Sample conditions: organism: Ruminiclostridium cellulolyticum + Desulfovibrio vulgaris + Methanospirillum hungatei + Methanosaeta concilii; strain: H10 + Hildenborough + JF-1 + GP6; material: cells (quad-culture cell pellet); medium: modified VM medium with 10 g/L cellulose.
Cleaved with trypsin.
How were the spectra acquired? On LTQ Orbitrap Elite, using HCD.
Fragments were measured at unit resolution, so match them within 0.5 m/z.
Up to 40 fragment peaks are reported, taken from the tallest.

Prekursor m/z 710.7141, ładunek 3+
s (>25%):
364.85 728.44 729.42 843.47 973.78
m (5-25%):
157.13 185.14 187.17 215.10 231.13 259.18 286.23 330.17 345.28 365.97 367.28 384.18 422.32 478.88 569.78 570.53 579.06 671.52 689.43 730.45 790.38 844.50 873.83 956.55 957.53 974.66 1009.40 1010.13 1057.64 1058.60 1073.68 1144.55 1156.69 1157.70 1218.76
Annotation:
* 157.13 = a2+
* 185.14 = b2+
* 231.13 = y2-NH3+
* 286.23 = b3+
* 345.28 = y3+
* 364.85 = y7++
* 367.28 = b4-H2O+
* 422.32 = y8++
* 569.78 = y11-H2O++
* 579.06 = y11++ or b12-H2O++
* 728.44 = y7+
* 729.42 = y7+ isotope
* 843.47 = y8+
* 844.50 = y8+ isotope
* 873.83 = y17++
* 956.55 = y9+
* 957.53 = y9+ isotope
* 973.78 = y19++
* 1009.40 = y20++
* 1057.64 = y10+
* 1058.60 = y10+ isotope
* 1073.68 = b11+
* 1156.69 = y11+
* 1157.70 = y11+ isotope
Ranking:
  IATVTKTN[Deamidated]GSVTIDPGTQPTK (confidence 90%)
Error: -0.5 ppm
Intensity explained: 78%
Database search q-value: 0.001
Taxon: Ruminiclostridium cellulolyticum
Measured neutral mass: 2129.120 Da